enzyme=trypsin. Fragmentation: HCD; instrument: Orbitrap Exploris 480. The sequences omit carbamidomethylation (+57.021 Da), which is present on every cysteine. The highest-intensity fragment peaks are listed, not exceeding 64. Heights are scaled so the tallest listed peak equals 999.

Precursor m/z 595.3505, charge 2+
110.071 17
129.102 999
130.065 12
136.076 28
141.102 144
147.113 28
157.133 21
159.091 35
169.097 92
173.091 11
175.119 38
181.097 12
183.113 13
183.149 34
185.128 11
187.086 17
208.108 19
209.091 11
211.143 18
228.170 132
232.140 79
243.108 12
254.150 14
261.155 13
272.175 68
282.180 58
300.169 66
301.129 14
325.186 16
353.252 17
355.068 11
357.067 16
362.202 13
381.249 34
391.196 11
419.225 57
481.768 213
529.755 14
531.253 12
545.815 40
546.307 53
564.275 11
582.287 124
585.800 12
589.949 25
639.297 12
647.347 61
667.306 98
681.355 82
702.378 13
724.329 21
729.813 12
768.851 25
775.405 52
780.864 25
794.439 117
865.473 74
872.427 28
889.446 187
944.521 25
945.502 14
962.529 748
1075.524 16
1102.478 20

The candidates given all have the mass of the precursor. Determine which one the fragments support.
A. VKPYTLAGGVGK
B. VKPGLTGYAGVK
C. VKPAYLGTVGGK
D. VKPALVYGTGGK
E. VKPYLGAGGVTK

D (VKPALVYGTGGK). b and y ions with a match: 6 for A, 7 for B, 8 for C, 12 for D and 6 for E.

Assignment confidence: 99%
Assigned peaks:
ion	m/z
y1 +K	147.113
y3 +GG	261.155
y4 +T	362.202
y5 +G	419.225
y6 +Y	582.287
y7 +V	681.355
y8 +L	794.439
y9 +A	865.473
y10 +P	962.529
y10 2+	481.768
y11 2+ +K	545.815
b2 +VK	228.170
y1-H2O	129.102
y6-H2O	564.275
y10-H2O	944.521
y10-NH3	945.502
b2-NH3	211.143
int. PA-CO	141.102
int. AL-CO	157.133
int. PA	169.097
int. AL	185.128
int. PAL	282.180
int. PALV	381.249
immonium Y	136.076